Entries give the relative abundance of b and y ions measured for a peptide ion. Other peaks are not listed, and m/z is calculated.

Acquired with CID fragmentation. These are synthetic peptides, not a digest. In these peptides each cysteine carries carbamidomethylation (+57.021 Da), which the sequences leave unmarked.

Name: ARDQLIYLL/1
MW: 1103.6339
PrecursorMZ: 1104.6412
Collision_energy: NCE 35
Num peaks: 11
343.172 21 b3
471.231 10 b4
521.333 1 y4
584.315 16 b5
634.417 1 y5
697.399 18 b6
762.476 1 y6
860.462 60 b7
877.503 1 y7
973.547 100 b8
1033.604 6 y8

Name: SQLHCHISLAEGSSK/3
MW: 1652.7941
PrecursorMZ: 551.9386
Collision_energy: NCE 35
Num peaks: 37
216.098 15 b2
234.145 1 y2
254.124 1 y5++
313.639 1 b5++
321.177 1 y3
329.182 4 b3
346.185 1 y7++
378.198 11 y4
382.169 29 b6++
389.701 1 y8++
438.711 61 b7++
446.243 9 y9++
466.241 7 b4
482.227 36 b8++
507.241 12 y5
514.772 2 y10++
538.769 16 b9++
574.287 15 b10++
578.278 33 y6
594.788 24 y11++
626.271 2 b5
638.809 15 b11++
663.317 28 y12++
667.320 4 b12++
691.362 28 y7
710.836 6 b13++
719.859 90 y13++
754.352 3 b14++
763.330 47 b6
778.394 100 y8
783.888 1 y14++
876.414 3 b7
891.478 9 y9
963.447 1 b8
1028.537 3 y10
1076.531 1 b9
1188.568 2 y11

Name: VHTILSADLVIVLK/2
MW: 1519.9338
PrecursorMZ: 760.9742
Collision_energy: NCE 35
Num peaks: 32
237.135 31 b2
260.197 5 y2
338.182 14 b3
359.265 11 y3
400.268 2 y7++
419.227 4 b8++
451.266 10 b4
472.349 17 y4
479.303 4 y9++
525.303 4 b10++
564.350 31 b5
571.418 8 y5
592.387 3 y11++
631.379 16 b12++
642.911 8 y12++
651.382 18 b6
684.502 11 y6
687.921 18 b13++
711.440 35 y13++
722.420 9 b7
799.529 17 y7
837.446 8 b8
870.566 29 y8
950.531 8 b9
957.598 85 y9
1049.599 22 b10
1070.682 64 y10
1162.683 13 b11
1183.766 40 y11
1261.751 10 b12
1284.814 100 y12
1374.836 12 b13

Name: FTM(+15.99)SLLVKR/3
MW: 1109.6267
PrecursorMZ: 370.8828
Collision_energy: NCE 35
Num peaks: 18
152.111 1 y2++
175.119 5 y1
201.645 1 y3++
249.123 14 b2
258.187 3 y4++
303.214 4 y2
358.245 15 y6++
396.159 1 b3
402.282 9 y3
431.763 100 y7++
468.765 2 b8++
482.286 62 y8++
483.191 32 b4
515.366 5 y4
596.275 1 b5
628.450 1 y5
709.359 1 b6
715.482 2 y6

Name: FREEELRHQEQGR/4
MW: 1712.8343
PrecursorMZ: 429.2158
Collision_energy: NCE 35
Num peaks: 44
175.119 2 y1
180.603 2 y3++
217.113 1 b3++
232.140 15 y2
245.124 1 y4++
252.125 1 y6+++
281.635 1 b4++
304.158 4 y7+++
304.177 4 b2
309.154 7 y5++
320.835 1 b7+++
341.853 100 y8+++
346.156 1 b5++
360.199 32 y3
366.521 8 b8+++
377.683 3 y6++
384.867 12 y9+++
402.698 1 b6++
409.207 15 b9+++
427.881 1 y10+++
433.219 3 b3
452.221 32 b10+++
455.734 7 y7++
480.749 18 b7++
489.242 14 y4
494.908 9 b11+++
512.276 12 y8++
513.915 2 b12+++
522.929 4 y12+++
549.278 44 b8++
562.262 11 b4
576.797 3 y9++
613.307 10 b9++
617.300 3 y5
641.318 1 y10++
677.829 5 b10++
691.305 38 b5
705.840 1 y11++
741.858 1 b11++
754.359 1 y6
770.369 1 b12++
804.389 1 b6
960.490 2 b7
1097.549 1 b8

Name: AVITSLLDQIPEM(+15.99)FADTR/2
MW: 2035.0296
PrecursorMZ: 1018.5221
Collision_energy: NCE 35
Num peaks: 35
284.197 1 b3
385.245 1 b4
391.194 2 y3
462.231 1 y4
472.277 1 b5
548.261 1 y9++
585.361 3 b6
609.299 4 y5
612.290 1 y10++
669.803 1 y11++
698.445 4 b7
726.345 1 y12++
756.334 2 y6
813.472 4 b8
826.403 1 y14++
876.927 1 y15++
885.377 2 y7
941.530 12 b9
982.430 100 y8
1054.614 39 b10
1095.514 11 y9
1151.667 1 b11
1223.573 4 y10
1280.710 1 b12
1338.599 8 y11
1427.745 1 b13
1451.683 4 y12
1564.768 1 y13
1574.813 1 b14
1645.851 1 b15
1651.800 1 y14
1752.847 1 y15
1760.878 1 b16
1861.925 1 b17
1865.931 1 y16

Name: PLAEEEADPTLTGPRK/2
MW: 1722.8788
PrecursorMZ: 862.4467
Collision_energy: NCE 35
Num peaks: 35
282.181 2 b3
400.267 1 y3
411.224 7 b4
435.264 1 y8++
457.288 6 y4
492.777 1 y9++
528.296 1 y10++
540.266 9 b5
558.336 6 y5
592.817 1 y11++
657.338 1 y12++
669.309 10 b6
671.420 4 y6
721.860 4 y13++
740.346 11 b7
757.378 13 y14++
772.468 2 y7
789.394 3 b15++
813.920 3 y15++
855.373 46 b8
869.520 100 y8
952.426 1 b9
984.547 14 y9
1053.474 2 b10
1055.584 13 y10
1166.558 5 b11
1184.627 9 y11
1267.605 2 b12
1313.670 5 y12
1324.627 1 b13
1421.679 1 b14
1442.712 2 y13
1513.749 3 y14
1577.781 1 b15
1626.833 1 y15

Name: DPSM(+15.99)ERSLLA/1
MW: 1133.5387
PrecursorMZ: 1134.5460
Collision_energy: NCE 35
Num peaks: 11
447.154 1 b4
559.356 2 y5
576.197 1 b5
688.399 1 y6
732.298 1 b6
819.330 1 b7
835.434 1 y7
922.466 4 y8
932.414 1 b8
1019.519 100 y9
1045.498 3 b9

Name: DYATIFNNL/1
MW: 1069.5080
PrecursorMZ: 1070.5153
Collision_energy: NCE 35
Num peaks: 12
350.135 3 b3
360.188 2 y3
451.182 11 b4
507.256 56 y4
564.266 33 b5
620.340 21 y5
711.335 40 b6
721.388 27 y6
792.425 31 y7
825.378 27 b7
939.421 100 b8
955.488 5 y8